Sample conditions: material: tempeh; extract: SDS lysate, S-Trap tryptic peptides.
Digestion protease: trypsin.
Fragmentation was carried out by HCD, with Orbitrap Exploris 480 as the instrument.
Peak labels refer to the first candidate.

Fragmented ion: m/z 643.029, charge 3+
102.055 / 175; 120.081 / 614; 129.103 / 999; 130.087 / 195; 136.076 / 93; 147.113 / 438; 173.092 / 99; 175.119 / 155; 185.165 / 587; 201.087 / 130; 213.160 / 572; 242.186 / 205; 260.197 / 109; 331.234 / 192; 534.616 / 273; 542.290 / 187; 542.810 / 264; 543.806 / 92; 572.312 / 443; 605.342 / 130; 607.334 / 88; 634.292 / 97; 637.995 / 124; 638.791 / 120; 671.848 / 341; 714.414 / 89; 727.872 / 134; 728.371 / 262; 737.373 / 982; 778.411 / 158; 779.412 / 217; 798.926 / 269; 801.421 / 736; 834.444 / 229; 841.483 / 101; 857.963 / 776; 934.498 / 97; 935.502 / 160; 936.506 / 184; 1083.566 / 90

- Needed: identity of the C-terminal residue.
  K, lysine.

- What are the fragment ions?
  {"129.103": "y1-18", "737.373": "y14(2+)", "857.963": "y16(2+)", "801.421": "y15(2+)", "185.165": "a2", "213.160": "b2", "572.312": "y16(3+)", "147.113": "y1", "671.848": "y13(2+)", "534.616": "y15(3+)", "798.926": "b15(2+)", "542.810": "y11(2+)", "728.371": "y14-18(2+)", "834.444": "b16(2+)", "242.186": "y2-18", "130.087": "y1-17", "331.234": "y3", "102.055": "E immonium", "260.197": "y2", "841.483": "y9", "543.806": "b9(2+)", "607.334": "y12(2+)"}

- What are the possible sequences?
  LVIKMEESRPGAVADALK
Confidence: firm